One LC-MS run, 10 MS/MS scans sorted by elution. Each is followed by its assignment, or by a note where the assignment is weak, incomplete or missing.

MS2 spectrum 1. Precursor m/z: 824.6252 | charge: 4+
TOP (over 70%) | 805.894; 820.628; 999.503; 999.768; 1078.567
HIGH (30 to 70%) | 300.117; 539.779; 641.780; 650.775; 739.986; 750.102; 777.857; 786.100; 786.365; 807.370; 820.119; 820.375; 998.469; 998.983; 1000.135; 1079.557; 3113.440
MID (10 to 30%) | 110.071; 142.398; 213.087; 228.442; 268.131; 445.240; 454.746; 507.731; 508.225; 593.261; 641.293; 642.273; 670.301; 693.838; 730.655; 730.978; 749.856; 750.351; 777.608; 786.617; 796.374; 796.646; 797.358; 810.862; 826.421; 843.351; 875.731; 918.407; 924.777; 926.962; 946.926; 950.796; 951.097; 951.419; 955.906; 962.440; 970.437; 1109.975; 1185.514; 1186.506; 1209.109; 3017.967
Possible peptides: not identified

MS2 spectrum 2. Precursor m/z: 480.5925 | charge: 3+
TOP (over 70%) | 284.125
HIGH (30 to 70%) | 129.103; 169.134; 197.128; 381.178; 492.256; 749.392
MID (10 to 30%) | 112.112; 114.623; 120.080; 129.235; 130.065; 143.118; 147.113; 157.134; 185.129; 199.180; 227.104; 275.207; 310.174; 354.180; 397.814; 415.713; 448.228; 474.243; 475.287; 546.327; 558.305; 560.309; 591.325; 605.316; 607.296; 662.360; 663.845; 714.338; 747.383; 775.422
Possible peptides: no confident match

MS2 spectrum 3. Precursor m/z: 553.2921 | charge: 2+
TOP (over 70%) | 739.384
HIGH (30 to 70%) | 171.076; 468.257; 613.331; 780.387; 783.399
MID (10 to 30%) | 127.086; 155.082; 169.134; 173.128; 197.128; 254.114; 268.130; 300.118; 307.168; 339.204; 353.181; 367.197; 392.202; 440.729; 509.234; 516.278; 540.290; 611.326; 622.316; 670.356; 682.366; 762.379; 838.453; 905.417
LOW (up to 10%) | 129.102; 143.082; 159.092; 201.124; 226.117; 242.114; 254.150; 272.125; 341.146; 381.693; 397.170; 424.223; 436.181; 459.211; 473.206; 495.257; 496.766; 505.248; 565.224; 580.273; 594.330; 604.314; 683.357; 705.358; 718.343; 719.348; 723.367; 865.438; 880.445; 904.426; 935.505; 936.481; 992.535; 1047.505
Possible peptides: no confident match

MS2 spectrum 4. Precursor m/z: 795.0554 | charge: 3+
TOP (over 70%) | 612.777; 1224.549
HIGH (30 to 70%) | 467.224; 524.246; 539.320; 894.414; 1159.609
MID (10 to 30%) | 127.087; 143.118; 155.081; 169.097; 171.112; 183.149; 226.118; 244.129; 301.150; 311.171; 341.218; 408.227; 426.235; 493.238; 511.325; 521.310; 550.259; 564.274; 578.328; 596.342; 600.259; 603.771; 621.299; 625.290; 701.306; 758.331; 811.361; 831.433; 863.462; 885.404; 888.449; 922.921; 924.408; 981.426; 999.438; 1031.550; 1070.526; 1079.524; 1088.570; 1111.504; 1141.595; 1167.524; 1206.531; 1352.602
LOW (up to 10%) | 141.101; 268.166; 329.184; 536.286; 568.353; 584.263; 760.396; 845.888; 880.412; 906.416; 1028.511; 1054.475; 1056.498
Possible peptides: unidentified

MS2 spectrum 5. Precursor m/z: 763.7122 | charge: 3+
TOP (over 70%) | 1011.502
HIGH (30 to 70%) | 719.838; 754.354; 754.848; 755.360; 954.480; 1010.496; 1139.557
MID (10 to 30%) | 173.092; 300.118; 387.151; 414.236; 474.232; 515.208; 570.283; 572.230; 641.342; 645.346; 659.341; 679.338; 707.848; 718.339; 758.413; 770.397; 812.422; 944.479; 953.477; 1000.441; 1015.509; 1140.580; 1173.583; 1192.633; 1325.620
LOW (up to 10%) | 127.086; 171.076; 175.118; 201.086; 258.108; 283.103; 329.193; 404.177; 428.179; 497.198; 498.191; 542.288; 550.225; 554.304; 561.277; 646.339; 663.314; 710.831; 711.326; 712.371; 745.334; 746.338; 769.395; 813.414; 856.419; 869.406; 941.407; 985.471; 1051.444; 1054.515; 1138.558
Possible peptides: no peptide assigned

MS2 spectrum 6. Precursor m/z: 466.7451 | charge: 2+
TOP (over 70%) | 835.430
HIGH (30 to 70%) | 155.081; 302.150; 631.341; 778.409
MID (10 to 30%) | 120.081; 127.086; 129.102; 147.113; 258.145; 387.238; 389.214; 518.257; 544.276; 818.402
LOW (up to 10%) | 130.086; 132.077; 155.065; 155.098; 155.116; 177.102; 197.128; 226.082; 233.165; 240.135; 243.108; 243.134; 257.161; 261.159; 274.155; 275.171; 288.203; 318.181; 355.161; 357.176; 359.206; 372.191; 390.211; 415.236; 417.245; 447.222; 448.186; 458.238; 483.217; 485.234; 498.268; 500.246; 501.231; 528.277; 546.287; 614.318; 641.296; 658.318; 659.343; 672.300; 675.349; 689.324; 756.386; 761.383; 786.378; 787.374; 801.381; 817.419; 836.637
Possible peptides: unidentified

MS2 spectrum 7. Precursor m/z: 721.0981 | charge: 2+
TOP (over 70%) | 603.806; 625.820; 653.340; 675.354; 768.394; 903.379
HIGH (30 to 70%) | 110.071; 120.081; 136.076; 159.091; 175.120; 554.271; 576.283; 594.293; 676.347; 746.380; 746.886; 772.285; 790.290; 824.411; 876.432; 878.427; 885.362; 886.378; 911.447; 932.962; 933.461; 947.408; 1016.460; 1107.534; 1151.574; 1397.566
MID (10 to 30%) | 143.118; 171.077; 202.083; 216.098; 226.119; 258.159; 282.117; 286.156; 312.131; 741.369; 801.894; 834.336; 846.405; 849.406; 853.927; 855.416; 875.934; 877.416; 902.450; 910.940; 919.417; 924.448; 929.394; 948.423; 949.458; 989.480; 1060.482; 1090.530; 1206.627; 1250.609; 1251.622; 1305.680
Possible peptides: unidentified

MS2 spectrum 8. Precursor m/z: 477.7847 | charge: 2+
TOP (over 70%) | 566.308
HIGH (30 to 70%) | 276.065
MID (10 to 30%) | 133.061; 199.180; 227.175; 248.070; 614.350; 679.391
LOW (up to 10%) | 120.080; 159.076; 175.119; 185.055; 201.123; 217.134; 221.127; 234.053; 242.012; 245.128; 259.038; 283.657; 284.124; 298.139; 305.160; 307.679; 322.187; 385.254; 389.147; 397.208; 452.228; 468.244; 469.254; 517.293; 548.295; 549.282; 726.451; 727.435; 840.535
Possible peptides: not identified

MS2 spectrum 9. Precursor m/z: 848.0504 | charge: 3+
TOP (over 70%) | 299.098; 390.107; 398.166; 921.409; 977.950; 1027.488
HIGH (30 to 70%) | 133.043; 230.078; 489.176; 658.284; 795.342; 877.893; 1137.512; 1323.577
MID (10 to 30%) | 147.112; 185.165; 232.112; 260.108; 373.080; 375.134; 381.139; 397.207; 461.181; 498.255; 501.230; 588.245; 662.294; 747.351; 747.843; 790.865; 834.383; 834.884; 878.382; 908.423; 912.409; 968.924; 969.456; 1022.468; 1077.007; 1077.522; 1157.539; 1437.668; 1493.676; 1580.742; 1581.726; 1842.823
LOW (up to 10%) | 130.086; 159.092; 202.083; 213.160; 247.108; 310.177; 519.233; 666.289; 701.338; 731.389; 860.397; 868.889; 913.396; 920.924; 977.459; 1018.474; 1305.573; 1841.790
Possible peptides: unassigned

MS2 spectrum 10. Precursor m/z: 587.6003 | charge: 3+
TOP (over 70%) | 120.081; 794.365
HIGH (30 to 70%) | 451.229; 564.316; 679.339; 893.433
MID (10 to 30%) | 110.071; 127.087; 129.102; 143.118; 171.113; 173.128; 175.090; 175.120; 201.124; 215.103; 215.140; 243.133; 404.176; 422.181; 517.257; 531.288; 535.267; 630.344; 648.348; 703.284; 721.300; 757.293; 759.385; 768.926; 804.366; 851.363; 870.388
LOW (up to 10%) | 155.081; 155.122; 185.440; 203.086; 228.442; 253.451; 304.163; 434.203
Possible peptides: unassigned

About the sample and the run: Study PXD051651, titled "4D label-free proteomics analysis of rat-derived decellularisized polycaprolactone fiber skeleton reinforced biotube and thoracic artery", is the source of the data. The sample was obtained from Rattus norvegicus. Sample conditions: material: decellularized polycaprolactone fiber reinforced biotube. Digestion of the proteins employed trypsin. MS instrument: Orbitrap Fusion | fragmentation: HCD.